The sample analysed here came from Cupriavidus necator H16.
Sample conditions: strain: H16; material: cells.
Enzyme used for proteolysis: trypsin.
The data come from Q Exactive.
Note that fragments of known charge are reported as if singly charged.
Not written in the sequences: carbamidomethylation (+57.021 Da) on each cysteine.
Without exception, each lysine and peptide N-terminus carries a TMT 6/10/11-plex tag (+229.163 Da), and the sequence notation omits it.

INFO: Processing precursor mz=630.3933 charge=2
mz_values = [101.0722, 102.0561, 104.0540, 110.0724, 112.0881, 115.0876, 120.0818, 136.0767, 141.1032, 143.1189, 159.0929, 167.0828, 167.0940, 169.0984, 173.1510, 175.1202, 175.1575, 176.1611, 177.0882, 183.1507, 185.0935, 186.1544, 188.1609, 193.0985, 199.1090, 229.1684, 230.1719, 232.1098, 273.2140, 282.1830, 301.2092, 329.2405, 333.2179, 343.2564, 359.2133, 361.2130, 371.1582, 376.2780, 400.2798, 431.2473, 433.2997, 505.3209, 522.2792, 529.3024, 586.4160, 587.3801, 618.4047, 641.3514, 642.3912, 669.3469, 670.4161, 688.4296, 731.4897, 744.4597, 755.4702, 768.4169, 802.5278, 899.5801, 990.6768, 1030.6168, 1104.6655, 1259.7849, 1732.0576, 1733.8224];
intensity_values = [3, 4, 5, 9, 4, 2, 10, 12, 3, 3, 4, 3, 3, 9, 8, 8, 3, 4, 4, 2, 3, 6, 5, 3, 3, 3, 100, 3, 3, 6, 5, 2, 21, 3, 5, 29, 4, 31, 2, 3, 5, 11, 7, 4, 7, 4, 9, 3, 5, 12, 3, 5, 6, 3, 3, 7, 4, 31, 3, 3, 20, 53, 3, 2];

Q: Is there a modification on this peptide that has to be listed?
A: No, nothing to report.

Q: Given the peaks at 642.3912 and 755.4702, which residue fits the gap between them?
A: The two peaks differ by 113.0790; this matches leucine or isoleucine (L/I), residue mass 113.0841.

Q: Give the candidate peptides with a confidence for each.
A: MPALLEK, very high, 99%

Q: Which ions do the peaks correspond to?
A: immonium E = 102.0561; immonium M = 104.0540; tag ion = 230.1719; PAL internal = 282.1830; a1 = 333.2179; b1 = 361.2130; y1 = 376.2780; y2 = 505.3209; b3 = 529.3024; y3 = 618.4047; b4 = 642.3912; y4 = 731.4897; b5 = 755.4702; y5 = 802.5278; y6 = 899.5801; precursor = 1259.7849

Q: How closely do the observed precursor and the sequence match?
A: The error is -0.3 ppm, given a calculated m/z of 630.3935.